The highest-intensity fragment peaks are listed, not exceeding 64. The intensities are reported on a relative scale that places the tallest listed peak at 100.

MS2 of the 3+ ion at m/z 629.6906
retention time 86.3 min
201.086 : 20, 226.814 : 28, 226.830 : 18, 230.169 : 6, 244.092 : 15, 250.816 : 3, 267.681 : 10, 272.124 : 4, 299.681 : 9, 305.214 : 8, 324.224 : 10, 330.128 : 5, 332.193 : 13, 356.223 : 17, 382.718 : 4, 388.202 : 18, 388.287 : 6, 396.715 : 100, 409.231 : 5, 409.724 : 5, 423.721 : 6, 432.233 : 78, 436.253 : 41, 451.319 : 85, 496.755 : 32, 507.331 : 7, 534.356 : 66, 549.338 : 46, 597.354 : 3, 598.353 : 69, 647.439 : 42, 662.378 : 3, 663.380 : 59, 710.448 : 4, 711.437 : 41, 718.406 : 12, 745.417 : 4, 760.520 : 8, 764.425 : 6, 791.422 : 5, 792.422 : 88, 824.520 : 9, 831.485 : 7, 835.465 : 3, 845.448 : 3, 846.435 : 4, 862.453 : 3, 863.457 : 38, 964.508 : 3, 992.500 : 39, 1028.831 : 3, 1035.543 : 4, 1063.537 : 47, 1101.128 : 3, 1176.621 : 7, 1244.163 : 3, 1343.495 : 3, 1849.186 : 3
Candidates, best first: {"[TMTpro]-MINEAEALLM[Oxidation]K[TMTpro]": 0.99}
Monoisotopic mass: 1886.0502 Da
Mass error: -0.1 ppm
Backbone bonds with an ion: 10 of 10
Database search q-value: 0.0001
Protein match: Uncharacterized protein (Bd1991, Q6MLL6)
Location: 92-102
Protein's organism: Bdellovibrio bacteriovorus
Order not fixed by the main ion series: none
Peak annotations: EA internal = 201.09 | NE internal = 244.09 | y2-CH4SO 2+ = 267.68 | AEA internal = 272.12 | y2 2+ = 299.68 | intact tag = 305.21 | y3-CH4SO 2+ = 324.22 | EAE internal = 330.13 | y3 2+ = 356.22 | b1 = 436.25 | y1 = 451.32 | y2-CH4SO = 534.36 | b2 = 549.34 | y2 = 598.35 | y3-CH4SO = 647.44 | b3 = 663.38 | y3 = 711.44 | y4-CH4SO = 760.52 | a4 = 764.43 | b4 = 792.42 | y4 = 824.52 | a5 = 835.47 | b5-H2O = 845.45 | b5-NH3 = 846.44 | b5 = 863.46 | a6 = 964.51 | b6 = 992.50 | a7 = 1035.54 | b7 = 1063.54 | b8 = 1176.62

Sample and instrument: The sample was taken from Bdellovibrio bacteriovorus HD100. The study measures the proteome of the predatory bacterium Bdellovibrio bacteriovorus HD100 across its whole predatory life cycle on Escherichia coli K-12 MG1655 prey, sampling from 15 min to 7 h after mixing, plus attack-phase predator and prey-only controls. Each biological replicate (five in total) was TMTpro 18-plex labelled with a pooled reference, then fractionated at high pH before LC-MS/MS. Recorded for this sample: strain: HD100 and K-12 MG1655; material: cell pellet; genotype: wild type; medium: Ca/HEPES buffer. The proteins had been digested by trypsin. The measurements were made on Orbitrap Fusion Lumos.